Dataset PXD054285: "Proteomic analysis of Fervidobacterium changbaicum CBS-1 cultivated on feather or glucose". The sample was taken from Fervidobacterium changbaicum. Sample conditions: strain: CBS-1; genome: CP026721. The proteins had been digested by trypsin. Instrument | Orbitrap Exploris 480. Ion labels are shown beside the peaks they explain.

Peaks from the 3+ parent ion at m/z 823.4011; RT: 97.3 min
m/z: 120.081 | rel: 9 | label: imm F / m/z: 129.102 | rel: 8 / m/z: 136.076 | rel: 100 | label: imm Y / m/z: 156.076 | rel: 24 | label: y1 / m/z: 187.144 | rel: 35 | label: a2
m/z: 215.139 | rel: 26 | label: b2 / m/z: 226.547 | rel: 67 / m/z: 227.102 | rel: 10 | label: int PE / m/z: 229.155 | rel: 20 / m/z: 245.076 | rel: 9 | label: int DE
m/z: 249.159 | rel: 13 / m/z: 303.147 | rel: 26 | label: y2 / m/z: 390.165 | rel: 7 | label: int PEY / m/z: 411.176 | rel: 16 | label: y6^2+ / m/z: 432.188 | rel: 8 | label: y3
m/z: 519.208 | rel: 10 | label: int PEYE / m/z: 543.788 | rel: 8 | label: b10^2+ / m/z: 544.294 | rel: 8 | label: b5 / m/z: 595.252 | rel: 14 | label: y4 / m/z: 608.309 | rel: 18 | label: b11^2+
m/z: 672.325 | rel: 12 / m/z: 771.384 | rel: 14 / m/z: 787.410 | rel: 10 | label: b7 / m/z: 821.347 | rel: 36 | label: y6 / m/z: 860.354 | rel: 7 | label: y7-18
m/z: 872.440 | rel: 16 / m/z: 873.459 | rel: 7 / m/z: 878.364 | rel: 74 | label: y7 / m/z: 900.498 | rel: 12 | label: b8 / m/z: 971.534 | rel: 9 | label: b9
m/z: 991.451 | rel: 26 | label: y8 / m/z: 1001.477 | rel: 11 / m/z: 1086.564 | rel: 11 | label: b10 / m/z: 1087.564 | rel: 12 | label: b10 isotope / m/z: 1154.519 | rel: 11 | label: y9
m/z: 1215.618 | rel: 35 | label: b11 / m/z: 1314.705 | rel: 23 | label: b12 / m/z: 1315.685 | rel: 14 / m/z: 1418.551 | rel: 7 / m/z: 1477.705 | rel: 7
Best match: TLESIKDIADEVYLGPEYEFH
Posterior probability: 0.99
Mods: none; Theoretical neutral mass: 2467.1795 Da; Precursor mass error: +0.8 ppm; Share of listed intensity explained: 75%; Bonds covered: 15 of 20; From protein: Type I glutamate--ammonia ligase (glnA, A0ABX5QTI6); Position in protein: 111-131; Protein's organism: Fervidobacterium changbaicum; Specificity: one end was not made by the enzyme; Residues whose order the peaks leave open: T1-L2, E3-I5, K6-D7, P16-E17